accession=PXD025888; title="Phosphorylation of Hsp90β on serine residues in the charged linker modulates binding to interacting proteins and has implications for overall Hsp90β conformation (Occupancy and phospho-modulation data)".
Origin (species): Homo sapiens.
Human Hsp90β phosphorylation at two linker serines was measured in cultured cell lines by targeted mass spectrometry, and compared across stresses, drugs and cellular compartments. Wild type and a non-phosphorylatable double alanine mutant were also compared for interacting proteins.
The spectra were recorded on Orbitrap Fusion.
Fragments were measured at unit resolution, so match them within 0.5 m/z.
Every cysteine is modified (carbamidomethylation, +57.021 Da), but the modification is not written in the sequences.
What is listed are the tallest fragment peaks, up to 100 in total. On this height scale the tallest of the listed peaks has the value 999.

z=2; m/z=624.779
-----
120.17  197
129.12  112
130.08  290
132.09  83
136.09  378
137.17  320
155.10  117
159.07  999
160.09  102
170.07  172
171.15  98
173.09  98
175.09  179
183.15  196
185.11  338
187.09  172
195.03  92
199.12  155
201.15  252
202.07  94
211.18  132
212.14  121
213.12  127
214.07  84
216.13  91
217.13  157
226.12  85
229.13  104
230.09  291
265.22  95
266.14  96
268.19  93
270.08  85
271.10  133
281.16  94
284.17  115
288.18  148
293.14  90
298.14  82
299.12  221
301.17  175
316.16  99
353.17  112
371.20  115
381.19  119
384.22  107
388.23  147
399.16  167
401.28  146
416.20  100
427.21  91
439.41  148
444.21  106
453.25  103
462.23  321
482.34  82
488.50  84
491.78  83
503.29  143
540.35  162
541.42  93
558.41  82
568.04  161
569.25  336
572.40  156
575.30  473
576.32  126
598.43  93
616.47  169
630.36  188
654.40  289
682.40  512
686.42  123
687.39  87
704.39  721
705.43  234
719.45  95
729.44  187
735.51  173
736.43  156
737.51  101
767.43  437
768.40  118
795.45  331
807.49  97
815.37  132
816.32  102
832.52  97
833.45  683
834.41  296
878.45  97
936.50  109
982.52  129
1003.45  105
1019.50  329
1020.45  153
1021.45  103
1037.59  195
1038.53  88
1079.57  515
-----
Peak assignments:
185.11 y1
299.12 y2
462.23 y3
575.30 y4
288.18 y4^2+
704.39 y5
833.45 y6
1019.50 y7
230.09 b2
416.20 b3
281.16 y2-H2O
444.21 y3-H2O
815.37 y6-H2O
213.12 b2-NH3
399.16 b3-NH3
388.23 a3
136.09 imm Y
159.07 imm W
576.32 y4 13C
705.43 y5 13C
834.41 y6 13C
1020.45 y7 13C
Likeliest peptide: DNWEELYNR[Label:13C(6)15N(4)]
ID confidence: secure
Elemental formula: C48[13C]6H75N11[15N]4O19
From protein: Puromycin-sensitive aminopeptidase (NPEPPS, P55786)
Species: Homo sapiens
Order taken from the database: D1-N2